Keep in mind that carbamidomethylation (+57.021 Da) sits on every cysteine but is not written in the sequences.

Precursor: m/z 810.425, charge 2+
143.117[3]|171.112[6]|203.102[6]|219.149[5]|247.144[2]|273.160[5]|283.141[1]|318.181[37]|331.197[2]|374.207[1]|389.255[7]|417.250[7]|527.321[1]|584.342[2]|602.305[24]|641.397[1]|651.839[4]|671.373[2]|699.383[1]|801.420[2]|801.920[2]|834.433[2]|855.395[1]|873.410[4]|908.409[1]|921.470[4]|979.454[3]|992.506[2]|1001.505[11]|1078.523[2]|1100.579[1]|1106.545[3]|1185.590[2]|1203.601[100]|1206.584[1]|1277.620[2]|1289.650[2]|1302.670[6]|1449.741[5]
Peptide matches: {"KTIAQVASDMGIETR": "90%"}
Modified residues: none; Formula: C67H118N20O24S; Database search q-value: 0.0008; Protein match: Branched-chain-amino-acid aminotransferase (ilvE2, A0A0D8FYL4); Protein's organism: Ferrimicrobium acidiphilum; Stretches of unproven order: K1-I3, S8-R15
Annotated peaks: 979.454 = y9, 1078.523 = y10, 801.920 = prec-NH3²⁺, 801.420 = prec-H2O²⁺, 1277.620 = y12, 908.409 = y8, 641.397 = b6, 1206.584 = y11

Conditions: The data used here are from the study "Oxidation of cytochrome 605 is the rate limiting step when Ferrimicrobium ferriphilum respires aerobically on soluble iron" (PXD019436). Taxonomy: Ferrimicrobium acidiphilum DSM 19497. The sample: strain: DSM 19497; material: cells. Enzymatic digestion was performed using trypsin. Acquisition details: instrument Orbitrap Fusion, fragmentation HCD.